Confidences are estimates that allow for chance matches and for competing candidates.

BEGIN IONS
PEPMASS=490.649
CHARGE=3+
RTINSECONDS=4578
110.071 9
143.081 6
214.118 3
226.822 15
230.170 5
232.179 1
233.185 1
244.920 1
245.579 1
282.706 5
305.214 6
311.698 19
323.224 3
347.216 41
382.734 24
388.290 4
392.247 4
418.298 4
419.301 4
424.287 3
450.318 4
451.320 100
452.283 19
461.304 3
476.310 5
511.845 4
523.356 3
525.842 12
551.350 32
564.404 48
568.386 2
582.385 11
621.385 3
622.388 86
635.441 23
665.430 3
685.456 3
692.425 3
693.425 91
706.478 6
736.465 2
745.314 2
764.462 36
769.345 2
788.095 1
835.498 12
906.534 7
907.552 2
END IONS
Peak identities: 451.32 = y1, 564.40 = y2, 282.71 = y2++, 635.44 = y3, 706.48 = y4, 452.28 = b1, 551.35 = b2, 622.39 = b3, 693.43 = b4, 764.46 = b5, 835.50 = b6, 906.53 = b7, 424.29 = a1, 523.36 = a2, 665.43 = a4, 736.47 = a5, 143.08 = int. AA, 214.12 = int. AAA, 305.21 = whole tag
ID: [TMTpro]-FVAAAAALK[TMTpro]
Conf.: 99%
Other candidates: none
Formula: C57[13C]14H118N12[15N]4O16; Bond coverage: 8 of 8; Measured neutral mass: 1468.925 Da; Stretches of unproven order: none

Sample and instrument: Peptides were generated by digestion with trypsin. Tandem mass spectra were obtained on Orbitrap Fusion Lumos.